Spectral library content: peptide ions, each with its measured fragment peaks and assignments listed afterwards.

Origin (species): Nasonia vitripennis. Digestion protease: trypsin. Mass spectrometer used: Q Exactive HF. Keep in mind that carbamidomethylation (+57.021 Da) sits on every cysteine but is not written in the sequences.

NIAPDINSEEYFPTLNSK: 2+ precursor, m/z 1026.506
[
147.112,13 [y1]
175.119,9
200.139,51 [a2]
213.087,21 [internal PD]
228.134,81 [b2]
234.144,10 [y2]
240.134,11
251.149,18
269.115,10
272.171,10
282.144,12 [b3-NH3]
284.122,10 [internal APD]
299.170,39 [b3]
326.169,18 [internal PDI]
348.187,17 [y3]
398.217,16
440.212,15 [internal PDIN]
659.370,100 [y6]
785.432,16
786.412,11
806.442,31 [y7]
877.420,22 [y15 2+]
912.935,12 [y16 2+]
948.403,10
952.507,11
961.048,15
961.533,43
969.505,21 [y8]
1016.570,40
1018.039,11
1095.468,12
1098.547,23 [y9]
1227.593,14 [y10]
1264.715,10
1265.743,19
1314.616,21 [y11]
1387.780,13
1428.662,26 [y12]
1753.824,55 [y15]
1755.797,15
]
Assignment confidence: probable

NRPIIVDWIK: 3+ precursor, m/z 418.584
[
87.100,8
120.081,56
129.102,23 [y1-H2O]
130.065,6
130.086,13 [y1-NH3]
136.075,12
147.112,27 [y1]
149.023,6
159.091,31 [immonium W]
169.133,19
175.119,11
185.164,6
197.128,9
201.123,10
210.124,6
215.138,9
217.137,13
219.149,10
227.150,28
248.160,6
254.123,7 [b2-NH3]
260.196,21 [y2]
271.151,14 [b2]
272.174,6
302.113,19 [internal DW]
401.182,19 [internal VDW]
446.274,21 [y3]
453.293,35 [a4]
481.287,100 [b4]
486.277,6
561.302,33 [y4]
566.376,16 [a5]
589.356,10
590.349,5
591.287,22
593.322,7
594.372,38 [b5]
660.371,43 [y5]
722.327,5
736.423,13
]
Assignment confidence: confident